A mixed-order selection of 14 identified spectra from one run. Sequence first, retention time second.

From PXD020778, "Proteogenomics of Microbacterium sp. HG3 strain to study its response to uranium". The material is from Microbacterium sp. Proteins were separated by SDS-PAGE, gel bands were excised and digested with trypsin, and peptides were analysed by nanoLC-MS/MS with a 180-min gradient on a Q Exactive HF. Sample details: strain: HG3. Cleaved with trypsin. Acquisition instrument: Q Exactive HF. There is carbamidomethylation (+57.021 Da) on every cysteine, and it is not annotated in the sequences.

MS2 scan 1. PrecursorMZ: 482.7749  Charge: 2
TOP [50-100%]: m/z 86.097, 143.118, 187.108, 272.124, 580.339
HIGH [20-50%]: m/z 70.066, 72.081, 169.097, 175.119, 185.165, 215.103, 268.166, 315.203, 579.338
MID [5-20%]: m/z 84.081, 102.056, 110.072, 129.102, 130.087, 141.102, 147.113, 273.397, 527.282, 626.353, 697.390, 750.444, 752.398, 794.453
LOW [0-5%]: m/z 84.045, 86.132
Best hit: AVPAVPDPAK, very strong, 99%
Annotated peaks: y1 (147.113); y3 (315.203); y5 (527.282); y6 (626.353); y7 (697.390); y8 (794.453); b3 (268.166); y1-H2O (129.102); y1-NH3 (130.087); a2 (143.118); P immonium (70.066); V immonium (72.081); K-NH3 immonium (84.081)
Recorded at 27.2 min

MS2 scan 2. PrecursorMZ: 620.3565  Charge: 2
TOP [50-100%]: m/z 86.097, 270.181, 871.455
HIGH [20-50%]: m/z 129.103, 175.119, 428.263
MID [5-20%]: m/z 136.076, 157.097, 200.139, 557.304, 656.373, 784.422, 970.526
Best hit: GVLVSQVEPGVR, very strong, 99%
Annotated peaks: y1 (175.119); y4 (428.263); y5 (557.304); y6 (656.373); y7 (784.422); y8 (871.455); y9 (970.526); b2 (157.097); b3 (270.181); a2 (129.103); L/I immonium (86.097)
Recorded at 41.3 min

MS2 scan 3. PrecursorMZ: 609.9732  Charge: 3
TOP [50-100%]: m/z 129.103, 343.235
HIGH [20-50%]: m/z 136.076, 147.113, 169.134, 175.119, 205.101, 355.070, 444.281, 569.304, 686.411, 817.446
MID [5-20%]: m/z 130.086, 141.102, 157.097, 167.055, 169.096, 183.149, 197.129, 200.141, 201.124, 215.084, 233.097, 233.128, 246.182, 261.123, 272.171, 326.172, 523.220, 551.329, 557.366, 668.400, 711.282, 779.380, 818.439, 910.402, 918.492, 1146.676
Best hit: KAPYFDGMTMELTPVK, very strong, 99%
Annotated peaks: y1 (147.113); y2 (246.182); y3 (343.235); y4 (444.281); y5 (557.366); y6 (686.411); y7 (817.446); y8 (918.492); b2 (200.141); b7 (779.380); b8 (910.402); y1-H2O (129.103); y1-NH3 (130.086); y6-H2O (668.400); internal AP-CO (141.102); internal AP (169.096); internal PV-CO (169.134); internal PV (197.129); internal MT-CO (205.101); internal MT-H2O (215.084); internal MT (233.097); internal PY-CO (233.128); internal PY (261.123); internal PYFD (523.220); internal PYFDGM (711.282); Y immonium (136.076)
Recorded at 68.4 min

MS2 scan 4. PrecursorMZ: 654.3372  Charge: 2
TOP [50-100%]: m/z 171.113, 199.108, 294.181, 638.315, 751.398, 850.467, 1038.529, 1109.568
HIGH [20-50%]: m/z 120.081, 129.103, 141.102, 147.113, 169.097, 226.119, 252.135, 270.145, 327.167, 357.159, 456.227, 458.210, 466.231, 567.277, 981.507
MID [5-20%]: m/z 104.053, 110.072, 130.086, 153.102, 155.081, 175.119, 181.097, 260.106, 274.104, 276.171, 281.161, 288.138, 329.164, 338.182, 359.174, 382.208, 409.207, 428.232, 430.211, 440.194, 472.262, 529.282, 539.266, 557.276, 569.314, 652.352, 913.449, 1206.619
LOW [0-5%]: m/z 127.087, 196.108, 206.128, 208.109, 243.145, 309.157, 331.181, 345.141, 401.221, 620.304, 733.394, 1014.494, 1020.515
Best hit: TPAGMVLATGDFK, very strong, 99%
Annotated peaks: y1 (147.113); y2 (294.181); y3 (409.207); y4 (466.231); y5 (567.277); y6 (638.315); y7 (751.398); y8 (850.467); y9 (981.507); y10 (1038.529); y11 (1109.568); y12 (1206.619); b2 (199.108); b3 (270.145); b4 (327.167); b5 (458.210); b6 (557.276); b11 (1014.494); y1-H2O (129.103); y1-NH3 (130.086); y2-H2O (276.171); y6-H2O (620.304); y7-H2O (733.394); y10-H2O (1020.515); b2-H2O (181.097); b3-H2O (252.135); b4-H2O (309.157); b5-H2O (440.194); b6-H2O (539.266); b7-H2O (652.352); a2 (171.113); a5 (430.211); a6 (529.282); internal PA-CO (141.102); internal PA (169.097); internal PAG (226.119); internal AGM (260.106); internal TGD (274.104); internal GMV (288.138); internal ATGD (345.141); internal PAGM (357.159); internal AGMV (359.174); internal GMVL (401.221); internal PAGMV (456.227); internal PAGMVL (569.314); M immonium (104.053); F immonium (120.081)
Recorded at 61.0 min

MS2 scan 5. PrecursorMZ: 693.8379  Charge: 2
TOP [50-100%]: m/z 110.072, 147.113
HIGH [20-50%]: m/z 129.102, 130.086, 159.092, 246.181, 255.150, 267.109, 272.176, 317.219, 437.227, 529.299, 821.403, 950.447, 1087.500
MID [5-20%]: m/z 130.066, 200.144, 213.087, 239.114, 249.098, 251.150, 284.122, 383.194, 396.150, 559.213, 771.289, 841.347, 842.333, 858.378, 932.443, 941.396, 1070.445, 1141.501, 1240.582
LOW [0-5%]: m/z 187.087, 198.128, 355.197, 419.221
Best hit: WLHEEYPDAVK, very strong, 99%
Annotated peaks: y1 (147.113); y2 (246.181); y3 (317.219); y5 (529.299); y7 (821.403); y8 (950.447); y9 (1087.500); b3 (437.227); b6 (858.378); b8 (1070.445); b9 (1141.501); b10 (1240.582); y1-H2O (129.102); y1-NH3 (130.086); y8-H2O (932.443); b3-H2O (419.221); a2 (272.176); internal PD (213.087); internal HE-CO (239.114); internal HE-H2O (249.098); internal LH (251.150); internal HE (267.109); internal PDA (284.122); internal PDAV (383.194); internal HEE (396.150); internal HEEY (559.213); H immonium (110.072); W immonium (159.092)
Recorded at 34.2 min

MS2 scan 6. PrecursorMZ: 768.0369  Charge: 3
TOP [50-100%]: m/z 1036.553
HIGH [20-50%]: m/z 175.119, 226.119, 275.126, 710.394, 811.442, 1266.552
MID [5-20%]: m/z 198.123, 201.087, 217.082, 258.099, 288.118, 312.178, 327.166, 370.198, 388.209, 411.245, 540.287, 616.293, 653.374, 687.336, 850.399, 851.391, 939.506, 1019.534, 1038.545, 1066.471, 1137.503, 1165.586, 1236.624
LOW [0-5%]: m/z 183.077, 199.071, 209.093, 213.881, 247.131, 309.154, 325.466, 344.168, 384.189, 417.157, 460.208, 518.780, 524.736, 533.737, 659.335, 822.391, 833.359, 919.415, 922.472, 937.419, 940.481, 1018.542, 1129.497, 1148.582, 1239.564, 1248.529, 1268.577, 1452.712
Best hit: HHIGGNAYSEAEPQTGIEVHR, very strong, 99%
Annotated peaks: y1 (175.119); y2 (312.178); y3 (411.245); y4 (540.287); y5 (653.374); y6 (710.394); y7 (811.442); y8 (939.506); y9 (1036.553); y9 2+ (518.780); y10 (1165.586); y11 (1236.624); y13 (1452.712); b2 (275.126); b3 (388.209); b6 (616.293); b7 (687.336); b7 2+ (344.168); b8 (850.399); b9 (937.419); b10 (1066.471); b10 2+ (533.737); b11 (1137.503); b12 (1266.552); y8-NH3 (922.472); y9-H2O (1018.542); y9-NH3 (1019.534); y10-NH3 (1148.582); b3-H2O (370.198); b8-NH3 (833.359); b9-H2O (919.415); b9-H2O 2+ (460.208); b10-H2O 2+ (524.736); b12-H2O (1248.529); a2 (247.131); a7 (659.335); internal EA-H2O (183.077); internal PQ-CO (198.123); internal SE-H2O (199.071); internal EA (201.087); internal SE (217.082); internal PQ (226.119); internal SEA (288.118); internal PQT-H2O (309.154); internal PQT (327.166); internal PQTG (384.189)
Recorded at 17.3 min

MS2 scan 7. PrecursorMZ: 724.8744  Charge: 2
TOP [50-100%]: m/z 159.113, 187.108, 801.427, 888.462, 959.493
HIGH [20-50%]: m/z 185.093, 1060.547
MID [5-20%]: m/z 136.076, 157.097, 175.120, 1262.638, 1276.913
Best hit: SVTTTASPTELWR, very strong, 99%
Annotated peaks: y1 (175.120); y6 (801.427); y7 (888.462); y8 (959.493); y9 (1060.547); y11 (1262.638); b2 (187.108); a2 (159.113); internal SP-CO (157.097); internal SP (185.093)
Recorded at 55.5 min

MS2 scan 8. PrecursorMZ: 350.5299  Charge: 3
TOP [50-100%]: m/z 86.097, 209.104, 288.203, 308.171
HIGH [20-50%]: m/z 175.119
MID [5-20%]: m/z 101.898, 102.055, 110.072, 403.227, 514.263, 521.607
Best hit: AHVLPEDIR, very strong, 99%
Annotated peaks: y1 (175.119); y2 (288.203); y3 (403.227); b2 (209.104); b3 (308.171); y4-H2O (514.263); L/I immonium (86.097); E immonium (102.055); H immonium (110.072)
Recorded at 21.2 min

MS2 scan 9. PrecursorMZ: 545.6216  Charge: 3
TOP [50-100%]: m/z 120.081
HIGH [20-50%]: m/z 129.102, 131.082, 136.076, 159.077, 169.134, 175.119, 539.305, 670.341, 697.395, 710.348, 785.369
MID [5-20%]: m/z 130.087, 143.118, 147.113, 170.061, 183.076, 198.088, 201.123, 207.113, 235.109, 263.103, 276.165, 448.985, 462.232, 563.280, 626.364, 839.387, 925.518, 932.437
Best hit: RALEGVAVEFTGETR, very strong, 99%
Annotated peaks: y1 (175.119); y2 (276.165); y4 (462.232); y5 (563.280); y6 (710.348); y7 (839.387); b6 (626.364); b7 (697.395); b9 (925.518); internal TG-CO (131.082); internal TG (159.077); F immonium (120.081)
Recorded at 46.7 min

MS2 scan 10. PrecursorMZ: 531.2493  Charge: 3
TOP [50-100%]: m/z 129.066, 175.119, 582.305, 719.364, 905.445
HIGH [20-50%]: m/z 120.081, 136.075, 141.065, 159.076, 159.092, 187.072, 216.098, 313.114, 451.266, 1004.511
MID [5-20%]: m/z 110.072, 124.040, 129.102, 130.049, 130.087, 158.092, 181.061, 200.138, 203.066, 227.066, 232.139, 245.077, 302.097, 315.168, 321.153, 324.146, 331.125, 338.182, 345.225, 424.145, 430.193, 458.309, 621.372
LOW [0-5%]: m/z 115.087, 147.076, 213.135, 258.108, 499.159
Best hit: AGEDSQVWHMLYR, very strong, 99%
Annotated peaks: y1 (175.119); y2 (338.182); y3 (451.266); y4 (582.305); y5 (719.364); y6 (905.445); y7 (1004.511); b2 (129.066); b3 (258.108); y1-NH3 (158.092); y2-NH3 (321.153); internal GE-CO (159.076); internal GE (187.072); internal DS (203.066); internal SQ (216.098); internal ED-H2O (227.066); internal ED (245.077); internal GED (302.097); internal DSQ-H2O (313.114); internal SQV (315.168); internal WH (324.146); internal DSQ (331.125); internal DSQV (430.193); H immonium (110.072); Y immonium (136.075); W immonium (159.092)
Recorded at 64.1 min

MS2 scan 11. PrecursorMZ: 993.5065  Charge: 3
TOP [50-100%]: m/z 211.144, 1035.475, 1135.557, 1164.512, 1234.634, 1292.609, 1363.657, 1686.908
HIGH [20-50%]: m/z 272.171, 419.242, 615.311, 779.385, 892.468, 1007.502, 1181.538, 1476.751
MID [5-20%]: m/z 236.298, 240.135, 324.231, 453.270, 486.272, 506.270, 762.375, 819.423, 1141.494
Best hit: TDRLEFTGDEKPLLEVQDLCISFPR, very strong, 99%
Annotated peaks: y2 (272.171); y3 (419.242); y4 (506.270); y6 (779.385); y7 (892.468); y8 (1007.502); y9 (1135.557); y10 (1234.634); y11 (1363.657); y12 (1476.751); y14 (1686.908); b4 (486.272); b5 (615.311); b6 (762.375); b9 (1035.475); b10 (1164.512); b11 (1292.609); internal PL (211.144); internal PLLE (453.270)
Recorded at 92.6 min

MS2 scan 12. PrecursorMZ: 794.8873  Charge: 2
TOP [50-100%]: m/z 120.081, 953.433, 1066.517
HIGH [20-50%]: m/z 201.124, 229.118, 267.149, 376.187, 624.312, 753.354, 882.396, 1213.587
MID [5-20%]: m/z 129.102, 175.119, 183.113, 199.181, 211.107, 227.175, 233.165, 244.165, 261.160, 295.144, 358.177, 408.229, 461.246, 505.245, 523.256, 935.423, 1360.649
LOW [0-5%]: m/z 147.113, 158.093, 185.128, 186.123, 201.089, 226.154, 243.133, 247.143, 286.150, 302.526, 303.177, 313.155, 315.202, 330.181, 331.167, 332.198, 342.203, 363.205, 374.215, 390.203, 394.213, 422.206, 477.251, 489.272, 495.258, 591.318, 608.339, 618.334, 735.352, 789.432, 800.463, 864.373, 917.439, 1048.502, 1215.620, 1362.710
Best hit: EVFFLAEEYSAQR, very strong, 99%
Annotated peaks: y1 (175.119); y2 (303.177); y3 (374.215); y4 (461.246); y5 (624.312); y6 (753.354); y7 (882.396); y8 (953.433); y9 (1066.517); y10 (1213.587); y11 (1360.649); b2 (229.118); b3 (376.187); b4 (523.256); y1-NH3 (158.093); y2-NH3 (286.150); y8-H2O (935.423); y9-H2O (1048.502); b2-H2O (211.107); b3-H2O (358.177); b4-H2O (505.245); b5-H2O (618.334); a2 (201.124); a4 (495.258); internal LA (185.128); internal AE (201.089); internal FL-CO (233.165); internal VF (247.143); internal FL (261.160); internal FF-CO (267.149); internal FF (295.144); internal FLA (332.198); internal VFF (394.213); internal FFL (408.229); F immonium (120.081)
Recorded at 81.5 min

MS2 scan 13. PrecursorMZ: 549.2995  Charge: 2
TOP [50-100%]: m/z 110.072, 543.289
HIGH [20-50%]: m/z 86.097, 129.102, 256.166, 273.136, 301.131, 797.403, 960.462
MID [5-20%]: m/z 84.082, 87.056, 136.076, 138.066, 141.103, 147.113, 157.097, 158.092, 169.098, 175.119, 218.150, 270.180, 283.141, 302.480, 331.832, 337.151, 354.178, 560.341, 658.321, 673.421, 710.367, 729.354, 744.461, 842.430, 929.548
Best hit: VGVLADPSSPR, very strong, 99%
Annotated peaks: y1 (175.119); y5 (543.289); y6 (658.321); y7 (729.354); y8 (842.430); b2 (157.097); b3 (256.166); y1-NH3 (158.092); a2 (129.102); internal GVL (270.180); L/I immonium (86.097)
Likely interfering peptide: APNAALTAAVAK (2+), giving y1 (147.113); b2 (169.098); y2 (218.150); b3 (283.141); b4 (354.178); y6 (560.341); y7 (673.421); y8 (744.461); y10 (929.548)
Recorded at 28.1 min

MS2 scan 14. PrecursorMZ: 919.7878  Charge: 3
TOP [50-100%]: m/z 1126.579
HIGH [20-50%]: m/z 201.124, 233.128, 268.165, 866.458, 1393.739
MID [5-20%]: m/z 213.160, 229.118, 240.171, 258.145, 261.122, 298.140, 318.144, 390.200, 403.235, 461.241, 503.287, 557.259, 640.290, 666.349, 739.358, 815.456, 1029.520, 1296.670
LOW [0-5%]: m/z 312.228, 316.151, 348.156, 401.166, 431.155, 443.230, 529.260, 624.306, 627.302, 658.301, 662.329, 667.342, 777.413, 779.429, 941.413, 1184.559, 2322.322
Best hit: DLGDGVTVDSIEYPGLPYSLYLNEK, very strong, 99%
Annotated peaks: y3 (390.200); y4 (503.287); y5 (666.349); y6 (779.429); y7 (866.458); y8 (1029.520); y9 (1126.579); y11 (1296.670); y12 (1393.739); b2 (229.118); b4 (401.166); b6 (557.259); b7 (658.301); b7-H2O (640.290); b8-H2O (739.358); b10-H2O (941.413); a2 (201.124); a3 (258.145); a6 (529.260); internal YP-CO (233.128); internal YP (261.122); internal PGL (268.165); internal TVD-H2O (298.140); internal TVD (316.151); internal YPG (318.144); internal PYS (348.156); internal LPYS (461.241); internal PYSLY (624.306)
Recorded at 117.7 min